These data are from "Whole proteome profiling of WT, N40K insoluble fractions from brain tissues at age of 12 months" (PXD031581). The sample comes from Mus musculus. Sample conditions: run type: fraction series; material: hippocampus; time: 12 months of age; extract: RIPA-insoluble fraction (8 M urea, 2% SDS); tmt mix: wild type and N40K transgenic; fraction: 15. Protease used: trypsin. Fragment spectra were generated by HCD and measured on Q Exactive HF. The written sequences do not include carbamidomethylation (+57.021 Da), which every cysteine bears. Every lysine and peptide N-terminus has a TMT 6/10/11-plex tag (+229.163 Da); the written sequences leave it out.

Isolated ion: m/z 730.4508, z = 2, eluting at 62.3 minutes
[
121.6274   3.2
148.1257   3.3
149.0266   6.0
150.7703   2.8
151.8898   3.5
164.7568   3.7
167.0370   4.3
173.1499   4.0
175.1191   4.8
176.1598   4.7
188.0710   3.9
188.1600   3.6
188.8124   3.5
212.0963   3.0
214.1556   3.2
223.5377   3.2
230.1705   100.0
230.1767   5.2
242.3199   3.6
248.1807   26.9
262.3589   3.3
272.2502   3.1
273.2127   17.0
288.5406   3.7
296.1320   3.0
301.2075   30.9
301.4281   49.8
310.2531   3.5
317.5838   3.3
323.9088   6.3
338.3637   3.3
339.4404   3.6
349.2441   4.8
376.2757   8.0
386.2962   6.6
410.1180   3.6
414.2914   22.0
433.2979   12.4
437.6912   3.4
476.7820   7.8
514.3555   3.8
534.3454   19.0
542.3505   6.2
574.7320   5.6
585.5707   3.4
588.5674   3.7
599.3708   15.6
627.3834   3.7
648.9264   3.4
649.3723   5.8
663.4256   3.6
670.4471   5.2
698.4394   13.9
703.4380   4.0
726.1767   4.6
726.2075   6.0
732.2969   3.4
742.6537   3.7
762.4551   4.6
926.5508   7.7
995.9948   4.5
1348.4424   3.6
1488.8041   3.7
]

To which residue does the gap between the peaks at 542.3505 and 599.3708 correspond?
The interval measures 57.0203 and matches glycine (G), residue mass 57.0215.

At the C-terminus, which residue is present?
That is lysine (K).

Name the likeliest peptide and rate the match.
AIQGVLDTGK (prob. 0.99)

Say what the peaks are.
230.1705 tag ion | 273.2127 a1 | 301.2075 b1 | 376.2757 y1 | 386.2962 a2 | 414.2914 b2 | 433.2979 y2 | 514.3555 a3 | 534.3454 y3 | 542.3505 b3 | 599.3708 b4 | 649.3723 y4 | 670.4471 a5 | 698.4394 b5 | 762.4551 y5 | 926.5508 b7